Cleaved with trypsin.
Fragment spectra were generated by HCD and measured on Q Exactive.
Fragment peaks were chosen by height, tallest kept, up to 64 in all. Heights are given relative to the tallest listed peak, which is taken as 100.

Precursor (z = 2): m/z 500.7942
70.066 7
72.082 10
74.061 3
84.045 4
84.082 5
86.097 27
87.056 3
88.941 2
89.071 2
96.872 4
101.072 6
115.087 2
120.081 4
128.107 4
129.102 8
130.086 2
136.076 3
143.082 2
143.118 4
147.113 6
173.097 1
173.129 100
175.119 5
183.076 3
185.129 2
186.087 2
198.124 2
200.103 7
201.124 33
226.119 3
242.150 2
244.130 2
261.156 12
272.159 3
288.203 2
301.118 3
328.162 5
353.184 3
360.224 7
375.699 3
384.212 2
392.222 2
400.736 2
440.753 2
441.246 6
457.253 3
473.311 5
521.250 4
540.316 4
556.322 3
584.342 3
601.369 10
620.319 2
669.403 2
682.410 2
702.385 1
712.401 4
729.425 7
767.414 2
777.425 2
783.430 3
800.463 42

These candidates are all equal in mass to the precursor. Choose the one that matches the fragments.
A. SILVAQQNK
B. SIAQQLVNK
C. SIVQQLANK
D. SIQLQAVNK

B, i.e. SIAQQLVNK.

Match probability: 0.99
Peak annotations: 147.11 [y(1)], 261.16 [y(2)], 360.22 [y(3)], 473.31 [y(4)], 601.37 [y(5)], 729.43 [y(6)], 800.46 [y(7)], 400.74 [y(7)²⁺], 201.12 [b(2)], 272.16 [b(3)], 129.10 [y(1)-H2O], 130.09 [y(1)-NH3], 244.13 [y(2)-NH3], 584.34 [y(5)-NH3], 712.40 [y(6)-NH3], 783.43 [y(7)-NH3], 392.22 [y(7)-NH3²⁺], 173.13 [a(2)], 185.13 [int(IA)], 200.10 [int(AQ)], 242.15 [int(QL)], 328.16 [int(AQQ)], 441.25 [int(IAQQ)], 72.08 [immonium V], 84.05 [immonium Q-NH3], 84.08 [immonium K-NH3], 86.10 [immonium L/I], 87.06 [immonium N], 101.07 [immonium Q]